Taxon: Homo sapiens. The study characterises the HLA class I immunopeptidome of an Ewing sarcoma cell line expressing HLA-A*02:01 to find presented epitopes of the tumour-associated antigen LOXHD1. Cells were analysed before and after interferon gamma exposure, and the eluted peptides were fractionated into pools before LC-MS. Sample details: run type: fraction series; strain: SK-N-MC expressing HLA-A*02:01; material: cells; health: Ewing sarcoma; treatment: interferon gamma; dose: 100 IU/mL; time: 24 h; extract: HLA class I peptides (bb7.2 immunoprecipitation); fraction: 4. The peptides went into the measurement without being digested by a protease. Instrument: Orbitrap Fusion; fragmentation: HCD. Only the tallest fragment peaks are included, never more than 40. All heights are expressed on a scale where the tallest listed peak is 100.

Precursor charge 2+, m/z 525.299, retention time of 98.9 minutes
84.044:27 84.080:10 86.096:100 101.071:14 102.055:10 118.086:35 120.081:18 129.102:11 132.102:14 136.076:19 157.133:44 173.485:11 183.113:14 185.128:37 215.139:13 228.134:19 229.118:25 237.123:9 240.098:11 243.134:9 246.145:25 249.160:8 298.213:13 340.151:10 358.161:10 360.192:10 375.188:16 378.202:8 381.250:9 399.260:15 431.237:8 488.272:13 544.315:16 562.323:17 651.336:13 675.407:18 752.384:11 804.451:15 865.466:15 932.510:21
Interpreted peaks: [(118.086, "y1 +V"), (246.145, "y2 +Q"), (375.188, "y3 +E"), (488.272, "y4 +L"), (651.336, "y5 +Y"), (752.384, "y6 +T"), (865.466, "y7 +L"), (185.128, "b2 +AL"), (298.213, "b3 +L"), (399.260, "b4 +T"), (562.323, "b5 +Y"), (675.407, "b6 +L"), (804.451, "b7 +E"), (932.510, "b8 +Q"), (228.134, "y2-18"), (229.118, "y2-17"), (358.161, "y3-17"), (381.250, "b4-18"), (544.315, "b5-18"), (157.133, "a2"), (215.139, "internal LT"), (243.134, "internal LE"), (360.192, "internal LTY-18"), (378.202, "internal LTY"), (84.044, "imm. E-18"), (86.096, "imm. L/I"), (101.071, "imm. Q"), (102.055, "imm. E"), (136.076, "imm. Y")]
Best hit: ALLTYLEQV, 0.99
Mods: none
Monoisotopic mass: 1048.5805 Da
Matched intensity: 83%
Backbone bonds with an ion: 7 of 8
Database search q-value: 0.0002